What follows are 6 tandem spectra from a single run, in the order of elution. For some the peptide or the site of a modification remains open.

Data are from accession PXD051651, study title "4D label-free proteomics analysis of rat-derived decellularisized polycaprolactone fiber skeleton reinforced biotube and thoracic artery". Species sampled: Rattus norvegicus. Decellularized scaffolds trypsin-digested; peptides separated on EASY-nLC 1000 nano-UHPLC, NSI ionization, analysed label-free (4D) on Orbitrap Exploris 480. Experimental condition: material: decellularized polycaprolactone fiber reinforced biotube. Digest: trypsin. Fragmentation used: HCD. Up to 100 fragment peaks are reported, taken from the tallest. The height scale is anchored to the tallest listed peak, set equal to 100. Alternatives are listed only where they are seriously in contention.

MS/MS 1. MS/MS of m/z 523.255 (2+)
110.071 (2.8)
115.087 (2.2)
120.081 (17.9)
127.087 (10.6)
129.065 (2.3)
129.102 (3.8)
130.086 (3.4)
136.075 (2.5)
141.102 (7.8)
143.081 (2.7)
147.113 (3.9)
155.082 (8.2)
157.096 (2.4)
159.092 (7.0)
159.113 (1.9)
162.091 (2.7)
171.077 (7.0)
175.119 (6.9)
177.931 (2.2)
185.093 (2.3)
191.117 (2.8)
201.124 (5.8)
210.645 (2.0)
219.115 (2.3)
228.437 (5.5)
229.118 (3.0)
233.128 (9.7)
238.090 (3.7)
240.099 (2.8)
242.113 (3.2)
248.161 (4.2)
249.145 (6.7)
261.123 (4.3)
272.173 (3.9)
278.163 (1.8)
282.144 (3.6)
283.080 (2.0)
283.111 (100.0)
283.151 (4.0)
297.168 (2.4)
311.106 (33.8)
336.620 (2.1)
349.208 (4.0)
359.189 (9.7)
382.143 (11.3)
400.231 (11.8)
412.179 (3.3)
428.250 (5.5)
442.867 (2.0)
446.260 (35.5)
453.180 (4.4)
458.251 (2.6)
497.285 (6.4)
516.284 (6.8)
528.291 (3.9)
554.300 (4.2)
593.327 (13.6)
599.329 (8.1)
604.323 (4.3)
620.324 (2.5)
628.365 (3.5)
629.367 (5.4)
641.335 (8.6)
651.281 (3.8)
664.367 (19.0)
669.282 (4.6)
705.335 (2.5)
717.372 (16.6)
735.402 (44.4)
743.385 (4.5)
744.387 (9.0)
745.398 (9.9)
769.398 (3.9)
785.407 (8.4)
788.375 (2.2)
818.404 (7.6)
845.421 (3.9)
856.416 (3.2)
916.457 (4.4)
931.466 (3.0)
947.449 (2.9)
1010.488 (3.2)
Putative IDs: {"M[Dioxidation]FAAFPTTK": "85%", "anything else": "15%"}
Elemental formula: C48H72N10O14S
Residues whose order the peaks leave open: M1-F2
Annotation: y1 147.113 | y2 248.161 | y3 349.208 | y4 446.260 | y5 593.327 | y5++ 297.168 | y6 664.367 | y7 735.402 | b2 311.106 | b3 382.143 | b4 453.180 | y1-H2O 129.102 | y1-NH3 130.086 | y4-H2O 428.250 | a2 283.111 | internal AA-CO 115.087 | internal AA 143.081 | internal FA-CO 191.117 | internal FA 219.115 | Imm-F 120.081

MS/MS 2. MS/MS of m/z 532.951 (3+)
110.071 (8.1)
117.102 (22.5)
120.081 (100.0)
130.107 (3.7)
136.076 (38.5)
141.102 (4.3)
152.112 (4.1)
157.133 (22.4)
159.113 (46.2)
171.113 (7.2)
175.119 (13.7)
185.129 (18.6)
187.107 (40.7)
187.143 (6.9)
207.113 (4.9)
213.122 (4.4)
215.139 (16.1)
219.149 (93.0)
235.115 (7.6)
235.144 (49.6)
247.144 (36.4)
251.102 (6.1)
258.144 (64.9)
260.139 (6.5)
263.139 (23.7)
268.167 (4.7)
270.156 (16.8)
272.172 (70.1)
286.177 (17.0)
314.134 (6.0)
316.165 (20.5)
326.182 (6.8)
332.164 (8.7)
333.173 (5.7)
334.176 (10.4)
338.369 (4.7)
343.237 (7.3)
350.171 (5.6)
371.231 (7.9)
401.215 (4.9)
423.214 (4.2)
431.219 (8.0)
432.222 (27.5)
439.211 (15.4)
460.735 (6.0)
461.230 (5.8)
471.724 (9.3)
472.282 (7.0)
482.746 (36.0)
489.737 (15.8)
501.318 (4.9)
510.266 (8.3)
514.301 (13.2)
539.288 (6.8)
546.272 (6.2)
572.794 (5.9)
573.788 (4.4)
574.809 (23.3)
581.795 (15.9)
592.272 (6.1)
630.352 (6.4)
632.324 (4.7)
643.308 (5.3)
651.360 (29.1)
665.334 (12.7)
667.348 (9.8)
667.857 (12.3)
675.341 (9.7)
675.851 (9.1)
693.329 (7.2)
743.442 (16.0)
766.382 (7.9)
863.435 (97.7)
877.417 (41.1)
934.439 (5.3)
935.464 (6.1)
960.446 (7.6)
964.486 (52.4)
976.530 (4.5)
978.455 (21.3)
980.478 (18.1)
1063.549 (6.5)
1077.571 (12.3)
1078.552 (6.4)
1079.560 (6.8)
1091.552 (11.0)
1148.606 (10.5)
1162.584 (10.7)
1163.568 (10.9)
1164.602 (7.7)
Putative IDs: no reliable match

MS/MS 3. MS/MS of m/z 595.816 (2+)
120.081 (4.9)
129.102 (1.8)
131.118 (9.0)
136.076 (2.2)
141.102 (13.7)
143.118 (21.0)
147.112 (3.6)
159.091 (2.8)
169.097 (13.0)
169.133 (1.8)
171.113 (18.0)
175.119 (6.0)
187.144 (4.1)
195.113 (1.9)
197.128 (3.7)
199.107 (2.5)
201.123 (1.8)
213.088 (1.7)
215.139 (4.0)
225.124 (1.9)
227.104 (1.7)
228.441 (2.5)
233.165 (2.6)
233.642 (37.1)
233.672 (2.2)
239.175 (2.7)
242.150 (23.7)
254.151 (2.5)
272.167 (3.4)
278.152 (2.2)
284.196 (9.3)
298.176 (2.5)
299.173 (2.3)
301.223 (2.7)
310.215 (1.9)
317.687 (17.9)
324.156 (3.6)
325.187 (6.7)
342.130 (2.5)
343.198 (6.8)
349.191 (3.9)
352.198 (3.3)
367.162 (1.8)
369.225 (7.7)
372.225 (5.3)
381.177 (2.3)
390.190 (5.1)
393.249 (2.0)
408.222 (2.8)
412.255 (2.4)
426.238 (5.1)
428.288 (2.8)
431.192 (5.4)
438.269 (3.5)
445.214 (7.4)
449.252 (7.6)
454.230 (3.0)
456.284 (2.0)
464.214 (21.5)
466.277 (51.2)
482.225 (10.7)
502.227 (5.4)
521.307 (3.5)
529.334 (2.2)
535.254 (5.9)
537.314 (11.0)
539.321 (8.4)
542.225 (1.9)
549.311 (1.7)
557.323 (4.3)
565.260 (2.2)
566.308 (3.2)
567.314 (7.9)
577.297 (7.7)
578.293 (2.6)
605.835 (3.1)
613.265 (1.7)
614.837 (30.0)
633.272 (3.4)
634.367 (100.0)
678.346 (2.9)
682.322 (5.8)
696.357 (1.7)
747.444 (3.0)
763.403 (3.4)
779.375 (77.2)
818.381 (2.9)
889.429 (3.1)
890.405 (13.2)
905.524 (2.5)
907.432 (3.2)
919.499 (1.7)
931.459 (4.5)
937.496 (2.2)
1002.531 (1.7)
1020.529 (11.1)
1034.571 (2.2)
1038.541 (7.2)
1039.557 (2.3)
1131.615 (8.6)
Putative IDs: {"GILQPFADAMK": "99%"}
Elemental formula: C54H87N13O15S
Residues whose order the peaks leave open: G1-I2
Annotation: y1 147.112 | y2 278.152 | y3 349.191 | y4 464.214 | y5 535.254 | y6 682.322 | y7 779.375 | y7++ 390.190 | y8 907.432 | b2 171.113 | b3 284.196 | b4 412.255 | y1-H2O 129.102 | y8-H2O 889.429 | y8-NH3 890.405 | y8-H2O++ 445.214 | a2 143.118 | internal PFAD 431.192 | internal PFADA 502.227 | internal PFADAM 633.272 | Imm-F 120.081

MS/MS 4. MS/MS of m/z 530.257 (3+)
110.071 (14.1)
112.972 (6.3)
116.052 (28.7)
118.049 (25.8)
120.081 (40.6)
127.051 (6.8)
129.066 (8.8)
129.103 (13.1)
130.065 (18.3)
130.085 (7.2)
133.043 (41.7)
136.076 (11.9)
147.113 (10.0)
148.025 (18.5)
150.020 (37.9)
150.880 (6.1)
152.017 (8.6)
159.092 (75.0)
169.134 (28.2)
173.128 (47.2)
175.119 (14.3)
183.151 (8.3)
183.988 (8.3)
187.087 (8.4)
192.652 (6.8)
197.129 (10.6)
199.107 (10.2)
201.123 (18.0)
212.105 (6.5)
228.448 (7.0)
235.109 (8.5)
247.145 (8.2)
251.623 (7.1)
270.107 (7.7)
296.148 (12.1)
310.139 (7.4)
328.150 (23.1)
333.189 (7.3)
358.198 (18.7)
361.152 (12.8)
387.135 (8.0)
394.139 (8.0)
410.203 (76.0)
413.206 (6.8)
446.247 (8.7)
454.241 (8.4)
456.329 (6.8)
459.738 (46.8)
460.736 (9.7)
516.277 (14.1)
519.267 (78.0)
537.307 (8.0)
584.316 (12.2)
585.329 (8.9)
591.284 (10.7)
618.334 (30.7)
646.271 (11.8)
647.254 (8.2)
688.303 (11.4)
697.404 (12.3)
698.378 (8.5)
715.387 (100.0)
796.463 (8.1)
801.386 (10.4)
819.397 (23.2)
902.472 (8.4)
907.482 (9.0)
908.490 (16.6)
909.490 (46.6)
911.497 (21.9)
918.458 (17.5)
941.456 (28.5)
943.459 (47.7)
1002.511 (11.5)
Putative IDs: {"SLC[Carbamidomethyl]PETWPVWTGR": "99%"}
Elemental formula: C72H105N19O20S
From protein: Unconventional myosin-Ic (Myo1c, Q63355)
Position in protein: 658-670
Residues whose order the peaks leave open: S1-L2, P4-E5, T6-W7, T11-G12
Annotation: y1 175.119 | y3 333.189 | y4 519.267 | y5 618.334 | y6 715.387 | y6++ 358.198 | y8 1002.511 | b2 201.123 | b3 361.152 | y4-NH3++ 251.623 | a2 173.128 | internal PET-H2O 310.139 | internal PET 328.150 | internal C[Carbamidomethyl]PE 387.135 | Imm-C(cam) 133.043 | Imm-W 159.092

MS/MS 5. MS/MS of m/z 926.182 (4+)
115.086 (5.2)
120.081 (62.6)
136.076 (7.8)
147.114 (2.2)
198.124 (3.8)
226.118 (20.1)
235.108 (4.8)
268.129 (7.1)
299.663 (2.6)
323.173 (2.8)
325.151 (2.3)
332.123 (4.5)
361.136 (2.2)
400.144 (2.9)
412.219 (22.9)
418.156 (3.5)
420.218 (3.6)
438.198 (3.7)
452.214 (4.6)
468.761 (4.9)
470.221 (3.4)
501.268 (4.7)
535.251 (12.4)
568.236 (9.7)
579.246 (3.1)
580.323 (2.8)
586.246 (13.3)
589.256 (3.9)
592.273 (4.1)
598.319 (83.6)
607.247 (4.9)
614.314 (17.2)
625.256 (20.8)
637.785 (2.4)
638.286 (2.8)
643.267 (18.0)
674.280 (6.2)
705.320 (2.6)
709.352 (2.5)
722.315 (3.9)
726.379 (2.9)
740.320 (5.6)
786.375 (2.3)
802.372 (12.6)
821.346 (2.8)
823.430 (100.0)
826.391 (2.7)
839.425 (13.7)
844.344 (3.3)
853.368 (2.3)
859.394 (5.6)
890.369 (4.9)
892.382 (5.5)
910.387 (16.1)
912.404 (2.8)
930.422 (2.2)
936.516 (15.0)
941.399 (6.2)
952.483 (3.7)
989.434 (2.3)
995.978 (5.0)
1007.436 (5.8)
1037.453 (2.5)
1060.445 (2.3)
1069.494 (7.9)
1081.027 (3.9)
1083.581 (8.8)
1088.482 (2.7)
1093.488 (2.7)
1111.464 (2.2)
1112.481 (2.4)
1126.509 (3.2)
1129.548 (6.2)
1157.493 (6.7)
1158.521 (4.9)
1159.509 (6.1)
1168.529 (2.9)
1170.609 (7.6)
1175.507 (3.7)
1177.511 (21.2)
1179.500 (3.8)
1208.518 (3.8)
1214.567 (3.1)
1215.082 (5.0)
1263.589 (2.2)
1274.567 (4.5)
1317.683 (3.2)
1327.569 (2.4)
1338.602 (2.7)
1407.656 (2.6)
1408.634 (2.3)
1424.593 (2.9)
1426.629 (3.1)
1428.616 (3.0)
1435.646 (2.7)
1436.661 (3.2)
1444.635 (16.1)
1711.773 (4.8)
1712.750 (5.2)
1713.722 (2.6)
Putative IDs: {"TGDSGPAGPP[Oxidation]GPP[Oxidation]GPP[Oxidation]GPP[Oxidation]GPPSGGYDFSFLPQPPQEK": "70%", "anything else": "30%"}
Annotation: y1 147.114 | y4 501.268 | y5 598.319 | y5++ 299.663 | y6 726.379 | y7 823.430 | y7++ 412.219 | y8 936.516 | y8++ 468.761 | y9 1083.581 | y10 1170.609 | y11 1317.683 | y18++ 995.978 | y21++ 1129.548 | y23++ 1214.567 | b4 361.136 | b5 418.156 | b7 586.246 | b8 643.267 | b9 740.320 | b10 853.368 | b11 910.387 | b12 1007.436 | b14 1177.511 | b15 1274.567 | b17 1444.635 | y6-NH3 709.352 | b5-H2O 400.144 | b7-H2O 568.236 | b8-H2O 625.256 | b9-H2O 722.315 | b11-H2O 892.382 | b12-H2O 989.434 | b14-H2O 1159.509 | b17-H2O 1426.629 | internal PQ-CO 198.124 | internal PQ 226.118 | internal FS 235.108 | internal GPP[Oxidation] 268.129 | internal PQP 323.173 | internal GPP[Oxidation]G 325.151 | internal P[Oxidation]GPP[Oxidation]G 438.198 | internal PPQE 452.214 | internal PP[Oxidation]GPP[Oxidation]G 535.251 | Imm-F 120.081 | Imm-Y 136.076

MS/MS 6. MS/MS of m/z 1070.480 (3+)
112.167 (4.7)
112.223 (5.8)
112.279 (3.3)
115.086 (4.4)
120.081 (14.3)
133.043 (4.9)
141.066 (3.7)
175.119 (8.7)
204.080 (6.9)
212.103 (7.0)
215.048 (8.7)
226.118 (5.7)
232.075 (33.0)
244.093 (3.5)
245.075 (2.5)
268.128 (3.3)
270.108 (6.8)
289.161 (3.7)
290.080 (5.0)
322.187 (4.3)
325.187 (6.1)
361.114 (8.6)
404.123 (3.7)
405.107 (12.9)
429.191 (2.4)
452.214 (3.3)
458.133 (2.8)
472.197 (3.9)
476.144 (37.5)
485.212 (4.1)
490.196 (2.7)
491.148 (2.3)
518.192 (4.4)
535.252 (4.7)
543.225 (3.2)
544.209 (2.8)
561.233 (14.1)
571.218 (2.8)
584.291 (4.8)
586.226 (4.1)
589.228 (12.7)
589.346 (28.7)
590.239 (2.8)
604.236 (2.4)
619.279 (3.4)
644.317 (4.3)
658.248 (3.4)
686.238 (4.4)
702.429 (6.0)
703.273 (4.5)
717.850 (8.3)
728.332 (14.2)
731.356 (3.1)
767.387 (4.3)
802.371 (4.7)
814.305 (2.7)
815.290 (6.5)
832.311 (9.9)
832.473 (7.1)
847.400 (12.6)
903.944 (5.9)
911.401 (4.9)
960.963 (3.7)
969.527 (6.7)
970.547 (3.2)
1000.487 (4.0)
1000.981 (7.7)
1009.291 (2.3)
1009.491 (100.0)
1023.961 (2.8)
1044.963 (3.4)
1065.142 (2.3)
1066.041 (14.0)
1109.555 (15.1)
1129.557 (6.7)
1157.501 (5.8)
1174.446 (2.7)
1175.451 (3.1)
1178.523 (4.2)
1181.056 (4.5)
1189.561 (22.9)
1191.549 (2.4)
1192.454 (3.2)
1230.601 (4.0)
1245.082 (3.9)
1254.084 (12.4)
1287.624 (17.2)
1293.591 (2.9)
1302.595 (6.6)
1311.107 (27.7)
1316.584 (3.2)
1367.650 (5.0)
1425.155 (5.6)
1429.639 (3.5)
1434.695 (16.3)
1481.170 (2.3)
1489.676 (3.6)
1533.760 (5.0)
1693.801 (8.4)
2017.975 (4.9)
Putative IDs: {"AC[Carbamidomethyl]EDINEC[Carbamidomethyl]SLPNIC[Carbamidomethyl]VFGTC[Carbamidomethyl]H[Oxidation]NLPGLFR": "40%", "AC[Carbamidomethyl]EDINEC[Carbamidomethyl]SLPNIC[Carbamidomethyl]VFGTC[Carbamidomethyl]HNLP[Oxidation]GLFR": "15%", "anything else": "45%"}
The fragments leave the site open.
Annotation under the best match: y1 175.119 | y2 322.187 | y5 589.346 | y6 702.429 | y8 969.527 | y9 1129.557 | y10 1230.601 | y11 1287.624 | y11++ 644.317 | y12 1434.695 | y12++ 717.850 | y13 1533.760 | y13++ 767.387 | y14 1693.801 | y14++ 847.400 | y15++ 903.944 | y16++ 960.963 | y17 2017.975 | y17++ 1009.491 | y18++ 1066.041 | y19++ 1109.555 | y20++ 1189.561 | y21++ 1254.084 | y22++ 1311.107 | y23++ 1367.650 | y24++ 1425.155 | y25++ 1489.676 | b2 232.075 | b3 361.114 | b4 476.144 | b5 589.228 | b6 703.273 | b7 832.311 | b10 1192.454 | y17-H2O++ 1000.487 | y17-NH3++ 1000.981 | y20-NH3++ 1181.056 | y21-H2O++ 1245.082 | y22-NH3++ 1302.595 | y25-NH3++ 1481.170 | b4-H2O 458.133 | b5-H2O 571.218 | b6-NH3 686.238 | b7-H2O 814.305 | b7-NH3 815.290 | b10-H2O 1174.446 | a2 204.080 | a5 561.233 | internal PN 212.103 | internal NE 244.093 | internal ED 245.075 | internal C[Carbamidomethyl]E 290.080 | internal LPN 325.187 | internal NEC[Carbamidomethyl] 404.123 | internal C[Carbamidomethyl]ED 405.107 | internal EC[Carbamidomethyl]SL 490.196 | internal C[Carbamidomethyl]EDI 518.192 | internal PNIC[Carbamidomethyl]VF 731.356 | Imm-F 120.081 | Imm-C(cam) 133.043 | b10-H2O isotope 1175.451